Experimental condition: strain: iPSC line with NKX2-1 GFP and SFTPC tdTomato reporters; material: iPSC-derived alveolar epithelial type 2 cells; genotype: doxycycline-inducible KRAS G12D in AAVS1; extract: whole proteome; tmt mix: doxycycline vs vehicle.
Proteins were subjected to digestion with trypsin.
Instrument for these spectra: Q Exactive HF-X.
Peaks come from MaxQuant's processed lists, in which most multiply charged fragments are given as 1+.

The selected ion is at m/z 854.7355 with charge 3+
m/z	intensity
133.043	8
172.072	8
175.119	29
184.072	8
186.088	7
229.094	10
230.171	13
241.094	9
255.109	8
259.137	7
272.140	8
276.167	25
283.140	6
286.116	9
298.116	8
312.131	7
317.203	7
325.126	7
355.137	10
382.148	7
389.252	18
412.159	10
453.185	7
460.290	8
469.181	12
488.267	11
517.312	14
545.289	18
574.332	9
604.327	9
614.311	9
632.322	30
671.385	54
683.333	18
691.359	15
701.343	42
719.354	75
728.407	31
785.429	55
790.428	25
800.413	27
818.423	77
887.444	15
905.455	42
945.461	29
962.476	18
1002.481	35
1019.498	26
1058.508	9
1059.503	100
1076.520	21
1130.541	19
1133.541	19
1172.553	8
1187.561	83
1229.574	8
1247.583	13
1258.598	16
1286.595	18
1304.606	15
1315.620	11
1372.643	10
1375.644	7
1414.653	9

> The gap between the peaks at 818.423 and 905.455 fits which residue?
The step is 87.032; serine (S) has residue mass 87.032 and matches it.

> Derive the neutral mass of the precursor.
Subtract 1.00728 from the m/z and multiply the result by 3: 2561.185 Da.

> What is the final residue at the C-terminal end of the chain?
Arginine, written R.

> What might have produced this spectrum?
[TMT6plex]-SGGGGSSVSGGGGGGGAGAGGC[Carbamidomethyl]GGPGGALTR, very high

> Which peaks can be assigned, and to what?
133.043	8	imm. C(cam)
172.072	8	int. GGG
175.119	29	y1
184.072	8	unknown
186.088	7	int. GGA
229.094	10	int. GGGG
230.171	13	whole tag
241.094	9	unknown
255.109	8	unknown
259.137	7	y2-17
272.140	8	unknown
276.167	25	y2
283.140	6	int. PGGA
286.116	9	unknown
298.116	8	unknown
312.131	7	unknown
317.203	7	b1
325.126	7	unknown
355.137	10	unknown
382.148	7	unknown
389.252	18	y3
412.159	10	unknown
453.185	7	unknown
460.290	8	y4
469.181	12	unknown
488.267	11	b4
517.312	14	y5
545.289	18	b5
574.332	9	y6
604.327	9	a6
614.311	9	b6-18
632.322	30	b6
671.385	54	y7
683.333	18	unknown
691.359	15	a7
701.343	42	b7-18
719.354	75	b7
728.407	31	y8
785.429	55	y9
790.428	25	a8
800.413	27	b8-18
818.423	77	b8
887.444	15	b9-18
905.455	42	b9
945.461	29	y10
962.476	18	b10
1002.481	35	y11
1019.498	26	b11
1058.508	9	b12-18
1059.503	100	y12
1076.520	21	b12
1130.541	19	y13
1133.541	19	b13
1172.553	8	b14-18
1187.561	83	y14
1229.574	8	b15-18
1247.583	13	b15
1258.598	16	y15
1286.595	18	b16-18
1304.606	15	b16
1315.620	11	y16
1372.643	10	y17
1375.644	7	b17
1414.653	9	b18-18

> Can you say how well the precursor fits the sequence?
The expected m/z is 854.7353, making the error +0.3 ppm.